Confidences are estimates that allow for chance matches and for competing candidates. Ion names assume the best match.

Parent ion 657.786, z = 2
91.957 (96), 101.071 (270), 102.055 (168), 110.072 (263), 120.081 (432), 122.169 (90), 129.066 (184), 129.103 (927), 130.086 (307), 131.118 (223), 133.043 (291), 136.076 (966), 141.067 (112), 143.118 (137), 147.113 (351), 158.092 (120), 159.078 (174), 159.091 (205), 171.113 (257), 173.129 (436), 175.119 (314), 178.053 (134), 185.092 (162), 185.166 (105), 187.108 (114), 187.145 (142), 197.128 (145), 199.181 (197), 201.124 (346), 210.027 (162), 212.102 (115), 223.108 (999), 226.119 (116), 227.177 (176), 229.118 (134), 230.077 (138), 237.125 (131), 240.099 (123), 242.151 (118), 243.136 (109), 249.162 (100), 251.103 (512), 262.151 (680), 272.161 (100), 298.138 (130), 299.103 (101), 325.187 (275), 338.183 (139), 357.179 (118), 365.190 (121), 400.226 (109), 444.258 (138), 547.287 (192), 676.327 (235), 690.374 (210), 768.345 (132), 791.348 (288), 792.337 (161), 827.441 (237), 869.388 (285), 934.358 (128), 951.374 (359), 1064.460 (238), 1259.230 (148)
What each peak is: {"175.119": "y1 +R", "262.151": "y2 +S", "547.287": "y5 +GLD", "676.327": "y6 +E", "791.348": "y7 +D", "951.374": "y8 +C[+57.0215]", "1064.460": "y9 +I", "251.103": "b2 +SY", "158.092": "y1-NH3", "934.358": "y8-NH3", "223.108": "a2", "102.055": "immonium E", "133.043": "immonium C(cam)", "136.076": "immonium Y"}
Best candidate: SYIC[+57.0215]DEGLDSR
Est. probability: 0.99
Mods: carbamidomethylation on C4
Chemical formula: C53H83N15O22S
Matched intensity: 36%
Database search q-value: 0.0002
From protein: Poly [ADP-ribose] polymerase (RRG08_010538, A0AAE1ANU2)
Order not fixed by the main ion series: S1-Y2, G7-D9

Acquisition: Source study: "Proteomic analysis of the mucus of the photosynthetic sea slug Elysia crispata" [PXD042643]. The sample under study is from Elysia crispata. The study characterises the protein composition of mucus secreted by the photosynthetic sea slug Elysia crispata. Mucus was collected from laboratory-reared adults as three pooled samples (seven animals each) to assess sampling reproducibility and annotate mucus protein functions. Sample details: material: mucus; time: adult. Proteolysis was carried out with trypsin. Measured on Q Exactive (HCD).